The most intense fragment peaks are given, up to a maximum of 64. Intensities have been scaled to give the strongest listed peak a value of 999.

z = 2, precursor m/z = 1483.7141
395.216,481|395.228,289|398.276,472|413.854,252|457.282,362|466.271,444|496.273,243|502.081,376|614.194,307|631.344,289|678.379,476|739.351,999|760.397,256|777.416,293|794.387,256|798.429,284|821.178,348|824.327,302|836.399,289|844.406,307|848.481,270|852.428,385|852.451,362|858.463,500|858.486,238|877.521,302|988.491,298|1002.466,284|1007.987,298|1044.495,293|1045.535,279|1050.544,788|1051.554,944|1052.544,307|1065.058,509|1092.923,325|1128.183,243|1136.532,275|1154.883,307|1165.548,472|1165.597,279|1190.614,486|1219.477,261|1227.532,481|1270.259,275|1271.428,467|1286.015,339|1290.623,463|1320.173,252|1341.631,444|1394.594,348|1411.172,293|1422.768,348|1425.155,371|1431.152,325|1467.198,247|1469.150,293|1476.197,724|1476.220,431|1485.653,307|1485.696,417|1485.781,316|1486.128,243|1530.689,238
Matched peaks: 395.23 = y3, 496.27 = y4, 739.35 = y6, 760.40 = b7-17, 777.42 = b7, 852.45 = y7, 858.46 = b8-18, 988.49 = b9-17, 1045.54 = b10-17, 1050.54 = y9, 1051.55 = y9+i, 1165.60 = y10, 1190.61 = b11, 1530.69 = y13
Possible peptides:
- SSLTIQFVEGQFVDSYDPTIENTFTK [very likely]
Chemical formula: C134H200N30O46; Mass error: -3.3 ppm; Matched intensity: 26%; Bonds covered: 9 of 25; Protein: GTP-binding protein Rheb (RHEB, Q15382); Species: Homo sapiens; Neutral mass: 2965.414 Da

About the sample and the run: The sample was obtained from Homo sapiens. Proteins were subjected to digestion with trypsin.